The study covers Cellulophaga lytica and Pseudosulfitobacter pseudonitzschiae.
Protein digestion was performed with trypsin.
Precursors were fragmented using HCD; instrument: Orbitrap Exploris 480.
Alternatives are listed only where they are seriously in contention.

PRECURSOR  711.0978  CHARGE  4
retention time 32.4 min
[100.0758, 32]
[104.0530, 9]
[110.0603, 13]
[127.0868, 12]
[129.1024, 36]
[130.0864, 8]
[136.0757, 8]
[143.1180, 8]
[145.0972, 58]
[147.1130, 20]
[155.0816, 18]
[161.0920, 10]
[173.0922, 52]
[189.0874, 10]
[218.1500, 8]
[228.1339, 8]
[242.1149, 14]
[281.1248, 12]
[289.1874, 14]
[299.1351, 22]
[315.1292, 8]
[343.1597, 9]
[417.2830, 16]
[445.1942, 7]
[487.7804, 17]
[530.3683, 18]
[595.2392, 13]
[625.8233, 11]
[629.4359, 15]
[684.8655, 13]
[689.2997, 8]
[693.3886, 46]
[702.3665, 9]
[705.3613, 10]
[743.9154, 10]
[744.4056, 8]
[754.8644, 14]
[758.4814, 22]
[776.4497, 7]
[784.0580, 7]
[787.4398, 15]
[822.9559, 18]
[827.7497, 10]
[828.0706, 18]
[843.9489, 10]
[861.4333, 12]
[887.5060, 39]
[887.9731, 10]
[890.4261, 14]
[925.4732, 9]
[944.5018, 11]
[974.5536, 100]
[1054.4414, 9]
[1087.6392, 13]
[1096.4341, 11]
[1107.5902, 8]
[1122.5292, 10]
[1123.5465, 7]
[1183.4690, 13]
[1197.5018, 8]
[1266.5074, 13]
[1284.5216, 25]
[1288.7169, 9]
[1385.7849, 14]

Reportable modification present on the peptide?
No, there is none to report.

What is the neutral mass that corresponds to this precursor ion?
It is 2840.362 Da, since (m/z − 1.00728) × 4 gives that value.

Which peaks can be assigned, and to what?
immonium M: 104.0530
y1-H2O: 129.1024
y1-NH3: 130.0864
immonium Y: 136.0757
y3(2+): 145.0972
y1: 147.1130
b2-H2O: 155.0816
internal TS-CO: 161.0920
b2: 173.0922
internal TS: 189.0874
y2: 218.1500
internal NI: 228.1339
b3-H2O: 242.1149
internal PSN-H2O: 281.1248
y3: 289.1874
internal PSN: 299.1351
b4-H2O: 343.1597
y4: 417.2830
internal SEEV: 445.1942
y9(2+): 487.7804
y5: 530.3683
y6: 629.4359
y13-NH3(2+): 684.8655
y13(2+): 693.3886
y14(2+): 743.9154
y7: 758.4814
y21(3+): 784.0580
y22(3+): 827.7497
y16(2+): 843.9489
y23(3+): 861.4333
y24(3+): 890.4261
y17(2+): 925.4732
y9: 974.5536
y10: 1087.6392
y12: 1288.7169
y13: 1385.7849

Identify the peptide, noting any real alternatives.
ATSTMEFSHYAETPSNISEEVIKAAK
Match confidence: near certain, 99%

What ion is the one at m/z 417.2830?
The ion y4 gives the peak at m/z 417.2830; it corresponds to the last 4 residues (KAAK), charge 1+.